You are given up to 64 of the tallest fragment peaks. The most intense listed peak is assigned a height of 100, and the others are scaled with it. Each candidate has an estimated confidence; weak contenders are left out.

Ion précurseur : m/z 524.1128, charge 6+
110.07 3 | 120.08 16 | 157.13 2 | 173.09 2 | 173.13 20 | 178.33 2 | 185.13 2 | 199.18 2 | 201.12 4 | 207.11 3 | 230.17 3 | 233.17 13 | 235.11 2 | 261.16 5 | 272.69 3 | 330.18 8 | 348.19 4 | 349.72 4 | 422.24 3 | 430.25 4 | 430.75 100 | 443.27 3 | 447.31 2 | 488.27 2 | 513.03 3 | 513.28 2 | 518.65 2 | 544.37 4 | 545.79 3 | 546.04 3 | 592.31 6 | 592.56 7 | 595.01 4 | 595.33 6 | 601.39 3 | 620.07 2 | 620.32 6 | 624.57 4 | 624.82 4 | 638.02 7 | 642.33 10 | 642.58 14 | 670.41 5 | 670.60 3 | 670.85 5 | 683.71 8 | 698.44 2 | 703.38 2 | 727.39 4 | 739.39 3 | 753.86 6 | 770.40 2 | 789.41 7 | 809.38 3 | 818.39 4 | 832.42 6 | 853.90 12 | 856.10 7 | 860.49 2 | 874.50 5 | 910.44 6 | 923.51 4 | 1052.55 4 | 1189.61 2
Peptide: IFSIIAEGEMHEAIK[+229.1629]HEDPC[+57.0215]AK[+229.1629]R, probability 99%
Molecular formula: C132[13C]8H225N35[15N]2O40S2 | Mass error: -0.9 ppm | Explained intensity: 60% | Bonds covered: 12 of 22 | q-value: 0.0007 | Species: Homo sapiens | Neutral mass: 3138.633 Da | Residues the ladder does not order: I1-F2, A13-E17, P19-R23
Matched peaks: 860.49 [y5], 430.75 [y5^2], 488.27 [y6^2 +D], 595.01 [y11^3], 638.02 [y12^3 +E], 683.71 [y13^3 +H], 727.39 [y14^3 +M], 770.40 [y15^3 +E], 789.41 [y16^3 +G], 832.42 [y17^3 +E], 856.10 [y18^3 +A], 261.16 [b2 +IF], 348.19 [b3 +S], 422.24 [y5-NH3^2], 330.18 [b3-H2O], 443.27 [b4-H2O], 233.17 [a2], 157.13 [int IA-CO], 173.13 [int SI-CO], 185.13 [int IA], 201.12 [int SI], 207.11 [int FS-CO], 235.11 [int FS], 739.39 [int K[+229.1629]HED], 110.07 [imm. H], 120.08 [imm. F], 230.17 [intact tag]

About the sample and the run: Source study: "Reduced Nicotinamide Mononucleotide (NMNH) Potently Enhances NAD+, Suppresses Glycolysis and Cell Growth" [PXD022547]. The sample analysed here came from Homo sapiens. Recorded for this sample: material: cultured cells. The digesting enzyme was trypsin. Peptides were fragmented with HCD and the spectra were recorded on Orbitrap Fusion Lumos.